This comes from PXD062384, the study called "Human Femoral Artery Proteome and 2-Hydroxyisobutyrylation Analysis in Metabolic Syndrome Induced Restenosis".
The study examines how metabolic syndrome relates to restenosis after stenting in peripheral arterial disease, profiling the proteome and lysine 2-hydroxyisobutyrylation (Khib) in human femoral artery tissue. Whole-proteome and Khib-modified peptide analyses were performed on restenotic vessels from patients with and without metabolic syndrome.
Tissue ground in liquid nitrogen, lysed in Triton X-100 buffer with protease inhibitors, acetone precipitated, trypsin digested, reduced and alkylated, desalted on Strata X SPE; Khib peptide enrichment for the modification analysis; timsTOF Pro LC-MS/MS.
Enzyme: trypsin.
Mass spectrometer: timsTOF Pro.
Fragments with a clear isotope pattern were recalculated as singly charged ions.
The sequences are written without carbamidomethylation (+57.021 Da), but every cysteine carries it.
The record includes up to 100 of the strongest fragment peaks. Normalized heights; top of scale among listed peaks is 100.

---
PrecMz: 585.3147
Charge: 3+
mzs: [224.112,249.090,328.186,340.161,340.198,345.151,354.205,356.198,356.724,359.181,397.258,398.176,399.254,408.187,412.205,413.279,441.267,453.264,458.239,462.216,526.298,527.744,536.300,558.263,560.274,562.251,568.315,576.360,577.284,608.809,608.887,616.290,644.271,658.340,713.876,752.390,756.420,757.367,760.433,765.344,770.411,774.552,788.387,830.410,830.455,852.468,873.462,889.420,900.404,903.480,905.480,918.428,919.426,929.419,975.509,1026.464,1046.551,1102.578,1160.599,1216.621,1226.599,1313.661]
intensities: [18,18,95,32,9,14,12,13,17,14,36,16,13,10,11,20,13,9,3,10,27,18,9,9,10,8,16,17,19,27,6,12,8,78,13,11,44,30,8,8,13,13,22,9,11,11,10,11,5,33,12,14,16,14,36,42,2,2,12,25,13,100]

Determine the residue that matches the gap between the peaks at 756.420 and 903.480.
The gap amounts to 147.060; the matching residue is phenylalanine (F) at residue mass 147.068.

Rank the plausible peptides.
VIDLPGGGAAFVMEHLK
How sure: 99%

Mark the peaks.
328.186 -> b3; 340.161 -> PGGGA internal; 397.258 -> y3; 441.267 -> b4; 526.298 -> y4; 608.809 -> y12 2+; 713.876 -> y14 2+; 756.420 -> y6; 903.480 -> y7; 1102.578 -> y10; 1216.621 -> y12; 1313.661 -> y13

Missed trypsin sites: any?
It has none.

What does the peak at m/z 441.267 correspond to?
m/z: 441.267 | Ion: b4 | Description: the first 4 residues (VIDL), charge 1+

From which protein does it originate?
Fructosamine-3-kinase (FN3K, Q9H479), residues 76 to 92.